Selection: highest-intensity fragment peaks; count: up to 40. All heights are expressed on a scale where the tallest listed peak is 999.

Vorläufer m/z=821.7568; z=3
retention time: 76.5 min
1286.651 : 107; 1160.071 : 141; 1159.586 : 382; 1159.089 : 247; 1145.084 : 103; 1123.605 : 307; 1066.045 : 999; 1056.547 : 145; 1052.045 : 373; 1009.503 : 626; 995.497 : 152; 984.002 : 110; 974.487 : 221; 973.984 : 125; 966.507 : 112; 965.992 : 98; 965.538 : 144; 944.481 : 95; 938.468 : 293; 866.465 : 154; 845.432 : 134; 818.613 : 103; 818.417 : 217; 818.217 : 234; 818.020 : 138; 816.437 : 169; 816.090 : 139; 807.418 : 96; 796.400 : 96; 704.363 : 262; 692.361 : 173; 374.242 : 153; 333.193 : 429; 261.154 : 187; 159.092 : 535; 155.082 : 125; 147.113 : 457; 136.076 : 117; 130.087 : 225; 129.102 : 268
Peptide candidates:
1. (-17.03)-QPISVRREEVTEPGGAGEAALWK | 90%
Chemical formula: C108H171N31O35
Precursor mass error: -2.8 ppm
Share of listed intensity explained: 62%
Bond coverage: 8 of 22
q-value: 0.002
Protein match: Tudor and KH domain-containing protein (Tdrkh, Q80VL1)
Protein positions: 216-238
Species: Mus musculus
Measured neutral mass: 2462.249 Da
Peak identities: 129.102: y1-18, 130.087: y1-17, 147.113: y1, 155.082: internal PG, 159.092: Imm-W, 333.193: y2, 704.363: b12^2, 816.090: p-17^3, 845.432: b16^2, 938.468: b18^2, 973.984: b19^2, 974.487: b19^2 isotope, 1009.503: b20^2, 1056.547: y11, 1066.045: b21^2, 1159.089: b22^2, 1159.586: b22^2 isotope, 1286.651: y13

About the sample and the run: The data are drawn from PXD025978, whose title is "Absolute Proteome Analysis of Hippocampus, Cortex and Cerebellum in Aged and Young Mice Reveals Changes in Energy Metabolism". The sample under study is from Mus musculus. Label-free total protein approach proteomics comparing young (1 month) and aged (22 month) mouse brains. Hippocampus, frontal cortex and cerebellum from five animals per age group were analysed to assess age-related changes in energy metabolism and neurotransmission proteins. Recorded for this sample: strain: C57BL/10J; extract: SDS lysate, MED FASP LysC and trypsin digest. The proteins had been digested by trypsin. MS/MS on Q Exactive HF, fragmentation by HCD.